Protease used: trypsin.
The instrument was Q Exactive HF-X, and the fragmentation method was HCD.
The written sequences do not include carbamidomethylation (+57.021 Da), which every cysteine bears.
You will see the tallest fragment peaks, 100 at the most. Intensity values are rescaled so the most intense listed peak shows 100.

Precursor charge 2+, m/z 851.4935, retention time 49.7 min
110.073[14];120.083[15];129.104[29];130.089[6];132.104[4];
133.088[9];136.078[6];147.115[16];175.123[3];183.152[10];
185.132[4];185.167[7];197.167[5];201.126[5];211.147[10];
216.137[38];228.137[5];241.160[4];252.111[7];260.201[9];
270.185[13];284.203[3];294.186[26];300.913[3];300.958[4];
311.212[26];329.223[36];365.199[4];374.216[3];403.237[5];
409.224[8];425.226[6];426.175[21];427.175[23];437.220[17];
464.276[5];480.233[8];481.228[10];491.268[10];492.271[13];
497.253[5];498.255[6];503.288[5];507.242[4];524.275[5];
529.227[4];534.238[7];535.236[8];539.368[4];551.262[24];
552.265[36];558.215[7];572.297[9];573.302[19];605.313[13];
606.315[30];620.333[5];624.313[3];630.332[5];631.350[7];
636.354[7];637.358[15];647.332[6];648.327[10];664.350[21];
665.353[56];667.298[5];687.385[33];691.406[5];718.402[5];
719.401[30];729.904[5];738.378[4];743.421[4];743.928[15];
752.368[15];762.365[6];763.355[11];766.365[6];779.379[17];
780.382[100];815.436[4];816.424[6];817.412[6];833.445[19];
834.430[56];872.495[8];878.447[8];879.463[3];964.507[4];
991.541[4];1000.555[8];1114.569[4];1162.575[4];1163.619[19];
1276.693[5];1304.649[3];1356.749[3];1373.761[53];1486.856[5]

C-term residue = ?
K, that is, lysine.

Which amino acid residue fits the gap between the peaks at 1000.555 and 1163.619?
The residue mass of tyrosine (Y) is 163.063, which matches the gap of 163.064.

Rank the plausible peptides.
SKLPIYQQIQNEIK
Conf.: very high, 99%
Alternative assignments: none in contention

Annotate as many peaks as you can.
y1-H2O: 129.104
y1-NH3: 130.089
immonium Y: 136.078
y1: 147.115
b2: 216.137
y2: 260.201
b3-H2O: 311.212
b3: 329.223
int(PIY): 374.216
y8-NH3^2: 492.271
y4: 503.288
b5: 539.368
int(PIYQQ): 630.332
y5: 631.350
y11^2: 687.385
int(PIYQQI): 743.421
y12^2: 743.928
y7: 872.495
y8: 1000.555
y9: 1163.619
y11: 1373.761
y12: 1486.856

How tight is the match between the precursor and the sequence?
The error is +15.5 ppm, given a calculated m/z of 851.4803.

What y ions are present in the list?
y1, y2, y4, y5, y7, y8, y9, y11 and y12.

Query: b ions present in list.
b2, b3 and b5.